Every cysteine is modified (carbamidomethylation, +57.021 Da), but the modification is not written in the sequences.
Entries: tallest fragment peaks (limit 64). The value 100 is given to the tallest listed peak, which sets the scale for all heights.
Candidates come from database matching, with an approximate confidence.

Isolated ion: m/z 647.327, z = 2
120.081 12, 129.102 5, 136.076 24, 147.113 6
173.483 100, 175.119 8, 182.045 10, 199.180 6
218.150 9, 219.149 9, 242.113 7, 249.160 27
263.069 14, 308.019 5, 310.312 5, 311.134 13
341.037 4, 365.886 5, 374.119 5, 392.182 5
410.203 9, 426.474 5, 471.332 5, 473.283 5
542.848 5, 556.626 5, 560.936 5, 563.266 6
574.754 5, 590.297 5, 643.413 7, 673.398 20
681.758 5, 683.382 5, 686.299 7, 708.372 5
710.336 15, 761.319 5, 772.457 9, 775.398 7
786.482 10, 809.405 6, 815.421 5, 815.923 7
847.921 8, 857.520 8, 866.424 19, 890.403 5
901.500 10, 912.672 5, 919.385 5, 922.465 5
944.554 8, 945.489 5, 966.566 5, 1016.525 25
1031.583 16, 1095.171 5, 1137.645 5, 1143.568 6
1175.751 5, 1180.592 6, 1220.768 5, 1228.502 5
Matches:
#1 DM(+15.99)SSALSLANIR (prob. 0.90)
Modified residues: oxidation on M2
Molecular formula: C52H92N16O20S
Theoretical neutral mass: 1292.6395 Da
Intensity explained: 15%
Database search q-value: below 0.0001
From protein: chorismate mutase (CHLRE_03g155200v5, A8J7L1)
Protein positions: 46-57
Taxon: Chlamydomonas reinhardtii
Residues the ladder does not order: D1-M2, S7-L8, A9-I11
Peak annotations: 175.119: y1, 473.283: y4, 673.398: y6, 786.482: y7, 857.520: y8, 944.554: y9, 1031.583: y10, 263.069: b2

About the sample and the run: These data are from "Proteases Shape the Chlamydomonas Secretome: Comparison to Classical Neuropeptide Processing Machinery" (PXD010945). Sample source (organism): Chlamydomonas reinhardtii. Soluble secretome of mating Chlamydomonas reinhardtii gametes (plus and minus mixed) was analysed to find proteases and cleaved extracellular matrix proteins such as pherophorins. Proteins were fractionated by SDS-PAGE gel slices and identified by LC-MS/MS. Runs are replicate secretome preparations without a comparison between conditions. The sample: material: soluble secretome of mating gametes; extract: SDS-PAGE gel slice, tryptic digest. Digestion enzyme: trypsin. Fragmentation by HCD; spectra measured on Orbitrap Fusion.